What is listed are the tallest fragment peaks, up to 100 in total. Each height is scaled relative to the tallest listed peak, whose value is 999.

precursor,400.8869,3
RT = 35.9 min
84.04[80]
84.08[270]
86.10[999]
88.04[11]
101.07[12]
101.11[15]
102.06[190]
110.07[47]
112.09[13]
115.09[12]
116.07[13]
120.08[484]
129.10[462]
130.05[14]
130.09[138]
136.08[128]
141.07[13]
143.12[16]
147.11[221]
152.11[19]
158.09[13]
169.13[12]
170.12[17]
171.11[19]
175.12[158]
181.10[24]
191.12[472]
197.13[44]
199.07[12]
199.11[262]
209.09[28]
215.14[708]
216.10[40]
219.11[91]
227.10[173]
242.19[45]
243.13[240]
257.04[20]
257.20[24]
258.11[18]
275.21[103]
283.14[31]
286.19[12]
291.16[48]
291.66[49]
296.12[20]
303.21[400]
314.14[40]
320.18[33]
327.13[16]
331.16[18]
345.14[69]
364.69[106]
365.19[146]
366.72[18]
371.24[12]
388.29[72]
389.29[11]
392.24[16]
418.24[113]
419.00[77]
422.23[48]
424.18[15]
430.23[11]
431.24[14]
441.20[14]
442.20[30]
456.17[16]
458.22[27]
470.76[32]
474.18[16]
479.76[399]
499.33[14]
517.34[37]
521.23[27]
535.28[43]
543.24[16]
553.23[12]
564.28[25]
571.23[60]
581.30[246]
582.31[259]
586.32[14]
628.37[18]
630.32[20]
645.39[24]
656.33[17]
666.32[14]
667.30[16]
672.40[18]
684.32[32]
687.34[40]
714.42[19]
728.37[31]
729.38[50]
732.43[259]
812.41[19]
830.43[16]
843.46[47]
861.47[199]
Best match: LEPESQELKK, probability 99%
Elemental formula: C52H89N13O19; Calculated monoisotopic mass: 1199.6398 Da; Error: -0.7 ppm; Share of listed intensity explained: 62%; Bond coverage: 8 of 9; Measured neutral mass: 1199.639 Da
Explained peaks: 84.04 = imm E-H2O; 84.08 = imm K-NH3; 86.10 = imm L/I; 101.07 = imm Q; 101.11 = imm K; 102.06 = imm E; 129.10 = y1-H2O; 130.09 = y1-NH3; 147.11 = y1; 199.11 = internal EP-CO; 209.09 = internal EP-H2O; 215.14 = a2; 216.10 = internal SQ; 227.10 = internal EP; 242.19 = internal LK; 243.13 = b2; 257.20 = y2-H2O; 258.11 = internal QE; 275.21 = y2; 296.12 = internal PES-H2O; 314.14 = internal PES; 320.18 = y8^3+; 327.13 = internal ESQ-H2O; 345.14 = internal ESQ; 366.72 = y6^2+; 388.29 = y3; 422.23 = y7-H2O^2+; 431.24 = y7^2+; 442.20 = internal PESQ; 458.22 = internal SQEL; 470.76 = y8-H2O^2+; 474.18 = internal ESQE; 479.76 = y8^2+; 499.33 = y4-H2O; 517.34 = y4; 535.28 = y9-H2O^2+; 571.23 = internal PESQE; 628.37 = y5-NH3; 645.39 = y5; 656.33 = a6; 666.32 = b6-H2O; 667.30 = b6-NH3; 684.32 = b6; 714.42 = y6-H2O; 732.43 = y6; 843.46 = y7-H2O; 861.47 = y7

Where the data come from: The sample was sourced from Arabidopsis thaliana. Recorded for this sample: material: seedlings; time: 8 days growth, 6 h biotin labelling; medium: liquid medium; extract: streptavidin-purified biotinylated proteins, on-bead trypsin digest. Proteins were digested with trypsin. Mass spectrometer used: Q Exactive Plus.